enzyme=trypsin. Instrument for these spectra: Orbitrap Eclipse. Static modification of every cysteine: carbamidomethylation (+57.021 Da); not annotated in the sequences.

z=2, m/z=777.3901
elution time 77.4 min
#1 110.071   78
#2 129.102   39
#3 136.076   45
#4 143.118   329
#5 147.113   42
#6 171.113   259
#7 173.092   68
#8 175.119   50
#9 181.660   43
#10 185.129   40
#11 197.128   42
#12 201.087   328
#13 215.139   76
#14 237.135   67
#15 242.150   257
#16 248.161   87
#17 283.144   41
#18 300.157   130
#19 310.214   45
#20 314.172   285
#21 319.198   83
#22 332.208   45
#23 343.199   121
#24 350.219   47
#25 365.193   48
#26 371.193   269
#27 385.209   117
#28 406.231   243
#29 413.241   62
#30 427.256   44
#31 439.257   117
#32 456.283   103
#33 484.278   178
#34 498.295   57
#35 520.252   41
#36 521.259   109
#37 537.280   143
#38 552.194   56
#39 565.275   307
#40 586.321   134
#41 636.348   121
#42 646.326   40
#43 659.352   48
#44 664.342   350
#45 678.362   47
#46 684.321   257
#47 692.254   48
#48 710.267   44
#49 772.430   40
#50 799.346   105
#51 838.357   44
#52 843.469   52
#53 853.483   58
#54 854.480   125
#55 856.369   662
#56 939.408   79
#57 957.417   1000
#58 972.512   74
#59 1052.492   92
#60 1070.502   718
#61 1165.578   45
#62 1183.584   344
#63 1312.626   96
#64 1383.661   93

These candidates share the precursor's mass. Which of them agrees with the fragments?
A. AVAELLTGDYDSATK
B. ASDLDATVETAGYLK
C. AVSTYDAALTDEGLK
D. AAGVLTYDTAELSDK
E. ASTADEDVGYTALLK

Option A. Matched b and y ions: 17 for A, 1 for B, 3 for C, 1 for D and 1 for E.

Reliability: 99%
Interpreted peaks:
129.102,y1-H2O
136.076,Y immonium
143.118,a2
147.113,y1
171.113,b2
173.092,internal AT
197.128,internal LT-H2O
201.087,internal AE
215.139,internal LT
242.150,b3
248.161,y2
300.157,internal VAE
314.172,internal AEL
319.198,y3
343.199,a4
371.193,b4
406.231,y4
413.241,internal VAEL
427.256,internal AELL
456.283,a5
484.278,b5
521.259,y5
684.321,y6
799.346,y7
838.357,y8-H2O
856.369,y8
939.408,y9-H2O
957.417,y9
1052.492,y10-H2O
1070.502,y10
1165.578,y11-H2O
1183.584,y11
1312.626,y12
1383.661,y13